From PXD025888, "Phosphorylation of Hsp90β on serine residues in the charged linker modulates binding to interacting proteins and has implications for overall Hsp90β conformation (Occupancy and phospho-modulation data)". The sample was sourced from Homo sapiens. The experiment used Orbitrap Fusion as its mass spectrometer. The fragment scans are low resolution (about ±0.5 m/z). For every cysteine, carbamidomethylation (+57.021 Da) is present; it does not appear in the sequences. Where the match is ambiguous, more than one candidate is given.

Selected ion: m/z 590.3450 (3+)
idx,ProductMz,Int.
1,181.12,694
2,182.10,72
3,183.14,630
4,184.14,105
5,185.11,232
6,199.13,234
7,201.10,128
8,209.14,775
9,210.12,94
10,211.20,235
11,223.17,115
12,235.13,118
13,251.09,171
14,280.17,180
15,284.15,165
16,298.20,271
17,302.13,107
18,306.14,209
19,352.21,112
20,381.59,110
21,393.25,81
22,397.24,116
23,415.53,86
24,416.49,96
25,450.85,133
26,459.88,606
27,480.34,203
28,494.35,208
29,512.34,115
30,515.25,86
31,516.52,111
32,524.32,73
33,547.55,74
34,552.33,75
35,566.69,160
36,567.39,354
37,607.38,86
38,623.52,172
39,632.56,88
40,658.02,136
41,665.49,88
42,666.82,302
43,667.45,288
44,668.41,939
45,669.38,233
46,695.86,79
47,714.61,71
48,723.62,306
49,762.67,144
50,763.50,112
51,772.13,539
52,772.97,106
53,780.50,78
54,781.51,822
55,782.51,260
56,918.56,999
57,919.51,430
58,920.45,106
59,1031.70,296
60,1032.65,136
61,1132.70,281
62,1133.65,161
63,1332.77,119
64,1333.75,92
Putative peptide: EPPLSLTIHLTSPVVR[Label:13C(6)15N(4)]
Conf.: 99%
Calculated monoisotopic mass: 1768.0122 Da
Precursor error: +0.5 ppm
Cleavages seen: 13 of 15
From protein: Interleukin enhancer-binding factor 3 (ILF3, Q12906)
Observed mass: 1768.013 Da
Ion assignments: y1 at 185.11, a2 at 199.13, b2-H2O at 209.14, y2 or y5++ at 284.15, b3-H2O at 306.14, y8-H2O++ at 450.85, y8++ at 459.88, y4 at 480.34, y14+++ at 515.25, y9++ at 516.52, b5 at 524.32, y15+++ at 547.55, y5 at 567.39, y11++ at 623.52, y12-H2O++ at 658.02, y12++ at 666.82, y6 at 668.41, y6 13C at 669.38, y13-H2O++ at 714.61, y13++ at 723.62, y14++ at 772.13, y7 at 781.51, y7 13C at 782.51, y8 at 918.56, y8 13C at 919.51, y9 at 1031.70, y9 13C at 1032.65, y10 at 1132.70, y10 13C at 1133.65, y12 at 1332.77, y12 13C at 1333.75